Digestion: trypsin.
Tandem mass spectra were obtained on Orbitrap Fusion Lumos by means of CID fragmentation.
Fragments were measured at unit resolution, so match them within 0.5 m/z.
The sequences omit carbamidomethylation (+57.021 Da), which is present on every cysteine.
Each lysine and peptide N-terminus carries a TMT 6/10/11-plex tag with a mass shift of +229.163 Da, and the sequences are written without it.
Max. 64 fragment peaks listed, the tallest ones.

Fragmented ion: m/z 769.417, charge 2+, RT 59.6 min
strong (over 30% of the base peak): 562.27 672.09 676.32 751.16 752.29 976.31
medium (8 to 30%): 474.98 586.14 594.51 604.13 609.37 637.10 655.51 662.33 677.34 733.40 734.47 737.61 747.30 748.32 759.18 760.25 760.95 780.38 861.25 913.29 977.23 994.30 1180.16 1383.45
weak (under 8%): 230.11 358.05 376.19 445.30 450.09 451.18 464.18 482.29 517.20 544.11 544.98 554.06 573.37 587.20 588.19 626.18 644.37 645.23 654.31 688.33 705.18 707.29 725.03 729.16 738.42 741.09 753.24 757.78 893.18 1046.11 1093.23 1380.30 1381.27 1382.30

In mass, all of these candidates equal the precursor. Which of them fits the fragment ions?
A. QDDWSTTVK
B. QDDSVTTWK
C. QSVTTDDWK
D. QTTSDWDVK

Pick C, QSVTTDDWK. Matches (b and y ions) = 7 for A, 6 for B, 13 for C and 4 for D.

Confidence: 0.99
Assigned peaks: 376.19 is y1; 445.30 is b2; 562.27 is y2; 729.16 is b5-NH3; 760.25 is precursor-H2O++; 861.25 is b6; 893.18 is y5; 976.31 is b7; 977.23 is b7 M+1; 994.30 is y6